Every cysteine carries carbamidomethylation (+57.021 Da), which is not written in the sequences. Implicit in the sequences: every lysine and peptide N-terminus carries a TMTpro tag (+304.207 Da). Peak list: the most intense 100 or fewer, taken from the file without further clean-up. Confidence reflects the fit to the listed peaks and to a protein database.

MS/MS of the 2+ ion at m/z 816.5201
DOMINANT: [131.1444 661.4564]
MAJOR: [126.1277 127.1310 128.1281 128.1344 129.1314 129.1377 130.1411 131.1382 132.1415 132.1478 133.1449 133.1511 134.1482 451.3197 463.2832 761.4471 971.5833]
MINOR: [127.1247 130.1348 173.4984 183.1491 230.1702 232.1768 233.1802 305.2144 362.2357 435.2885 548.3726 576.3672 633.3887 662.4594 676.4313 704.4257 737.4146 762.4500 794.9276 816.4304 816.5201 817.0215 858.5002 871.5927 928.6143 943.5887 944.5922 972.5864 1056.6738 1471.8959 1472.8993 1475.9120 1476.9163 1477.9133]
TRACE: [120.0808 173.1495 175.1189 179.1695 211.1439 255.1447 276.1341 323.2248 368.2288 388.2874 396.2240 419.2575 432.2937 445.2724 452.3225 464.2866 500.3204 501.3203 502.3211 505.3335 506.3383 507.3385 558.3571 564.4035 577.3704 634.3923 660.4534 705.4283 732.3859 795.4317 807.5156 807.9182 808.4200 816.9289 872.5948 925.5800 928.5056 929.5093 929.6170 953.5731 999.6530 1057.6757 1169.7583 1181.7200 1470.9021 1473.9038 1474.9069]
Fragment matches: 451.3197 (y1 +K), 564.4035 (y2 +I), 661.4564 (y3 +P), 871.5927 (y5 +PI), 928.6143 (y6 +G), 999.6530 (y7 +A), 1056.6738 (y8 +G), 1169.7583 (y9 +I), 362.2357 (b1 +G), 463.2832 (b2 +T), 576.3672 (b3 +I), 633.3887 (b4 +G), 704.4257 (b5 +A), 761.4471 (b6 +G), 858.5002 (b7 +P), 971.5833 (b8 +I), 1181.7200 (b10 +PI), 445.2724 (b2-H2O), 558.3571 (b3-H2O), 953.5731 (b8-H2O), 435.2885 (a2), 548.3726 (a3), 676.4313 (a5), 943.5887 (a8), 807.5156 (p-H2O²⁺), 816.5201 (p²⁺), 183.1491 (int. PI-CO), 211.1439 (int. PI), 305.2144 (whole tag), 126.1277 (tag reporter), 127.1247 (tag reporter), 127.1310 (tag reporter), 128.1281 (tag reporter), 128.1344 (tag reporter), 129.1314 (tag reporter), 129.1377 (tag reporter), 130.1348 (tag reporter), 130.1411 (tag reporter), 131.1382 (tag reporter), 131.1444 (tag reporter), 132.1415 (tag reporter), 132.1478 (tag reporter), 133.1449 (tag reporter), 133.1511 (tag reporter), 134.1482 (tag reporter), 452.3225 (y1 M+1), 464.2866 (b2 M+1), 577.3704 (b3 M+1), 634.3923 (b4 M+1), 662.4594 (y3 M+1), 705.4283 (b5 M+1), 762.4500 (b6 M+1), 817.0215 (p²⁺ M+1), 872.5948 (y5 M+1), 929.6170 (y6 M+1), 944.5922 (a8 M+1), 972.5864 (b8 M+1), 1057.6757 (y8 M+1)
Top hit: GTIGAGPIPIK
Certainty: very high
Other possibilities: -
Mods: only the fixed ones; Chemical formula: C63[13C]14H132N14[15N]4O19; Monoisotopic mass: 1631.0267 Da; Precursor mass error: -0.7 ppm; Intensity explained: 86%; Bond coverage: 10 of 10

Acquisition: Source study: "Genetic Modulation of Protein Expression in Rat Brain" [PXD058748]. The sample under study is from Rattus norvegicus. Recorded for this sample: material: whole brain. The sample was digested using trypsin. MS/MS on Orbitrap Fusion, fragmentation by HCD.